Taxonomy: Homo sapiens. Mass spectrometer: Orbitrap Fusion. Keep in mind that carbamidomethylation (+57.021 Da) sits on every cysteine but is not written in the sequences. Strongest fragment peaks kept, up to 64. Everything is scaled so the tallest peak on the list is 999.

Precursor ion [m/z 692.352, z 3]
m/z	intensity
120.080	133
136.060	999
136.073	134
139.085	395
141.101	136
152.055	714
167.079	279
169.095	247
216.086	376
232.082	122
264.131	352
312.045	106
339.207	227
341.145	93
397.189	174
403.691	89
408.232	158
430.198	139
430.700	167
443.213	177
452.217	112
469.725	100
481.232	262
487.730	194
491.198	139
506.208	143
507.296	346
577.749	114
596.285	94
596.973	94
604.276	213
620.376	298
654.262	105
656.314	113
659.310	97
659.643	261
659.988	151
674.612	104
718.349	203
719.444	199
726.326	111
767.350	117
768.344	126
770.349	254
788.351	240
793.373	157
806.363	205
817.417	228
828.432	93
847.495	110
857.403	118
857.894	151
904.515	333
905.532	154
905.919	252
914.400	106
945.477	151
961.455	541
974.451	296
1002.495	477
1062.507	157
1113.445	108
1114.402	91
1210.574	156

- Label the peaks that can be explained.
  339.21 y3 +PSK[+8.0142]
506.21 y4 +S[+79.9663]
718.35 y6 +LV
817.42 y7 +V
945.48 y9 +GA
1002.50 y10 +G
491.20 b4
604.28 b5 +L
806.36 b7 +TT
403.69 b7^2+
452.22 b8^2+ +P
974.45 b9 +A
487.73 b9^2+
408.23 y4-H3PO4
507.30 y5-H3PO4
620.38 y6-H3PO4
719.44 y7-H3PO4
847.50 y9-H3PO4
904.52 y10-H3PO4
788.35 b7-H2O
443.21 b8-H2O^2+
905.53 y10-H3PO4 M+1

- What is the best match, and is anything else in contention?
  THHDLTTPAVGGAVLVS[+79.9663]PSK[+8.0142]
Posterior probability: 0.95

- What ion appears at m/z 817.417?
  m/z 817.417 is due to y7, that is, the last 7 residues (VLVSPSK), charge 1+.